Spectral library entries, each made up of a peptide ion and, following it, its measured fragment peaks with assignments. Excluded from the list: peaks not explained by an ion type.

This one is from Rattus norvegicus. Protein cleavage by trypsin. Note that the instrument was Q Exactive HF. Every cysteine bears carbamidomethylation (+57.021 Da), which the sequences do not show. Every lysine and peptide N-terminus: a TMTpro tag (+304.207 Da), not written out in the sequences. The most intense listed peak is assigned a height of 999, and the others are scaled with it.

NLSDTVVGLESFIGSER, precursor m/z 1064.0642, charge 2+
120.081	171	imm(F)
175.119	371	y1
305.215	270	intact tag
419.258	378	b1
448.214	128	y4
504.348	97	a2
532.342	209	b2
619.375	126	b3
734.401	524	b4
795.399	405	y7
835.448	291	b5
906.521	89	a6
924.441	122	y8
934.517	394	b6
1033.587	342	b7
1037.524	86	y9
1090.609	138	b8
1094.548	530	y10
1193.617	498	y11
1203.693	97	b9
1292.686	171	y12
1332.734	134	b10
1393.733	999	y13
1508.760	176	y14
1595.792	384	y15
1708.877	276	y16
Probability: 99%

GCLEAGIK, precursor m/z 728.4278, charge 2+
305.214	57	intact tag
362.236	34	b1
451.320	150	y1
494.272	18	a2
522.267	57	b2
564.404	33	y2
607.356	31	a3
621.426	118	y3
635.351	54	b3
692.463	119	y4
736.398	28	a4
764.393	185	b4
803.494	14	y5-H2O
807.436	16	a5
821.505	58	y5
835.430	117	b5
892.451	139	b6
934.590	31	y6
977.541	38	a7
1005.536	126	b7
1094.621	27	y7
1455.849	999	p
Probability: 99%

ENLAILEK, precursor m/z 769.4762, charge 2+
305.214	224	intact tag
406.262	45	a1
434.257	147	b1
451.320	245	y1
548.301	204	b2
580.362	160	y2
633.390	118	a3
661.384	268	b3
693.447	309	y3
704.427	46	a4
732.421	504	b4
806.531	173	y4
817.511	56	a5
845.505	413	b5
877.568	153	y5
958.589	85	b6
959.592	103	b6 isotope
1087.632	148	b7
1104.699	63	y7
1537.944	999	p
Probability: 99%